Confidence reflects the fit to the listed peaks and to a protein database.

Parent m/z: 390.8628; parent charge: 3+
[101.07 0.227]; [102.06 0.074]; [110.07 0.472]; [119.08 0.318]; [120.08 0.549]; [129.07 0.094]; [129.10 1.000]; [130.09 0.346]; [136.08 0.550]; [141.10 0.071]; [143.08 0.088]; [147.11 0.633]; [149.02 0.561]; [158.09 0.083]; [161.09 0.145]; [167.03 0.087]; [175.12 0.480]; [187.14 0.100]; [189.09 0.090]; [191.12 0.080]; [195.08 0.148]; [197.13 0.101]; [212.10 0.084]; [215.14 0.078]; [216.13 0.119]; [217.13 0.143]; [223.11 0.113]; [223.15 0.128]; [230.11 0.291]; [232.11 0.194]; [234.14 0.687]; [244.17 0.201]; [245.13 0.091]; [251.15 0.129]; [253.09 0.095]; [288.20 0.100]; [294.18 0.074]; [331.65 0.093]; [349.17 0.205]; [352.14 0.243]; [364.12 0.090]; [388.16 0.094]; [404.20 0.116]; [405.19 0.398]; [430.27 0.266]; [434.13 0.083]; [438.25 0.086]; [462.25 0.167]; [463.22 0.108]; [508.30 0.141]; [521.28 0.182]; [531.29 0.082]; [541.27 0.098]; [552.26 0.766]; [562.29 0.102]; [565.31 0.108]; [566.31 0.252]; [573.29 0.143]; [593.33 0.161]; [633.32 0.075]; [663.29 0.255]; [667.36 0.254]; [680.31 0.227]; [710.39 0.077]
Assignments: Imm-Q = 101.07, Imm-H = 110.07, y1-H2O = 129.10, y1-NH3 = 130.09, y1 = 147.11, y2-H2O = 216.13, y2 = 234.14, y3 = 349.17, y4 = 462.25, y5-NH3 = 573.29
Putative IDs:
1. NTDHIQLDSK (highly likely, 90%)
PTMs: none
Monoisotopic mass: 1169.5677 Da
Share of listed intensity explained: 29%
Cleavages seen: 4 of 9
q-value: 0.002
Observed mass: 1169.567 Da
Residues the ladder does not order: N1-Q6

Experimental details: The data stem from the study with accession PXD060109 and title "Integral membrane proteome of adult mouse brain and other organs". The sample was obtained from Mus musculus. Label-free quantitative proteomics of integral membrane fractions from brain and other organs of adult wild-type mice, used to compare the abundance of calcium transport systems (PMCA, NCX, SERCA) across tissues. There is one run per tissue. The digest was prepared with trypsin.